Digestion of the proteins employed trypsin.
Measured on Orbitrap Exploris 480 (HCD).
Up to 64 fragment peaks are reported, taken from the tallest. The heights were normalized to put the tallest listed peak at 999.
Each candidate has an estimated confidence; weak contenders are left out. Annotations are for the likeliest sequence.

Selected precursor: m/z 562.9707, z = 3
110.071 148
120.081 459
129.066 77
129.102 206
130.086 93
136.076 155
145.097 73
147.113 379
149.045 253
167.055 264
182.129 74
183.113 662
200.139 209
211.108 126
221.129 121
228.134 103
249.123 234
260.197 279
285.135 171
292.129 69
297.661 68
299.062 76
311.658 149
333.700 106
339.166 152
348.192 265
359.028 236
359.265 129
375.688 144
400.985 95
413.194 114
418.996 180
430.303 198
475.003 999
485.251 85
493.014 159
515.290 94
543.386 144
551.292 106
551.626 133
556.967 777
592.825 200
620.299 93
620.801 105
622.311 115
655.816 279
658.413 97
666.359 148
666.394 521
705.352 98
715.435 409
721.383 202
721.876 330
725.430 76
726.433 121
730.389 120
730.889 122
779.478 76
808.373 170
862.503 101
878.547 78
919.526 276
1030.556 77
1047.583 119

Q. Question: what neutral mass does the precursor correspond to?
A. The neutral mass is 1685.890 Da, from (m/z − 1.00728) × 3.

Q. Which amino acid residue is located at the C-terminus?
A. Lysine, i.e. K.

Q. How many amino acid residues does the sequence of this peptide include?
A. The peptide is 15 residues long.

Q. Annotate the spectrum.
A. 147.113 is y1; 260.197 is y2; 359.265 is y3; 430.303 is y4; 543.386 is y5; 658.413 is y6; 715.435 is y7; 862.503 is y8; 919.526 is y9; 1047.583 is y10; 592.825 is y11++; 666.359 is y12++; 730.389 is y13++; 228.134 is b2; 129.102 is y1-H2O; 130.086 is y1-NH3; 1030.556 is y10-NH3; 515.290 is y10-H2O++; 721.383 is y13-H2O++; 721.876 is y13-NH3++; 211.108 is b2-NH3; 339.166 is b3-NH3; 485.251 is b4-H2O; 622.311 is b5-H2O; 311.658 is b5-H2O++; 375.688 is b6-H2O++; 808.373 is b7-NH3; 620.299 is b11-H2O++; 655.816 is b12-H2O++; 705.352 is b13-H2O++; 200.139 is a2; 556.967 is precursor-H2O+++; 285.135 is int. FH; 413.194 is int. QFH; 110.071 is imm(H); 120.081 is imm(F); 620.801 is b11-H2O++ M+1; 730.889 is y13++ M+1

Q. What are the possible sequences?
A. QVQFHQGFGDLAVLK (secure, 99%)

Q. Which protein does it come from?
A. Unconventional myosin-Ie (MYO1E, Q12965), residues 896 to 910.

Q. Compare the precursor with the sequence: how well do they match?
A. Expected m/z 562.9703; deviation +0.8 ppm.